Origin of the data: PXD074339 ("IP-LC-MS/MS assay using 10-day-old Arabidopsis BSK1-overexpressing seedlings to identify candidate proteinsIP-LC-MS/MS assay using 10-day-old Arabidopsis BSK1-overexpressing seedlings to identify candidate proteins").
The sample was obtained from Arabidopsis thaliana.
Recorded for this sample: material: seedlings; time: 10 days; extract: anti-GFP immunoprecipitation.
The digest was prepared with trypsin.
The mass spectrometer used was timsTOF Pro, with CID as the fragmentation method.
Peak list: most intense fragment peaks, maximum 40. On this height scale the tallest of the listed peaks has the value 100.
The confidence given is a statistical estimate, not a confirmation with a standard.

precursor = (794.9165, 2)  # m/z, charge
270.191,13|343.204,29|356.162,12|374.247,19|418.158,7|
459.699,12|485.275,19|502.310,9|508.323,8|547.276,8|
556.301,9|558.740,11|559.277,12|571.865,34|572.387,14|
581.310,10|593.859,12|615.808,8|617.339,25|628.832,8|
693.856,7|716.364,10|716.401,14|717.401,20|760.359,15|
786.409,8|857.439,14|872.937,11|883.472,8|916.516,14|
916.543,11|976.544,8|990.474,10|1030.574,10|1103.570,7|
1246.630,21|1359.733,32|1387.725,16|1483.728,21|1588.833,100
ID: [+57.0215]-TALTDNSIVDQGLGK
Assignment confidence: about even, 40%
Alternative assignments: none
Precursor neutral mass: 1587.818 Da
Fragment ions: 1588.833: p; 1359.733: y13; 343.204: b3; 617.339: y6; 1246.630: y12; 374.247: y4; 485.275: y5-NH3; 760.359: b7; 916.516: y9; 716.401: y7; 559.277: b5; 1030.574: y10; 502.310: y5; 786.409: p-NH3(2+); 418.158: internal-TDNS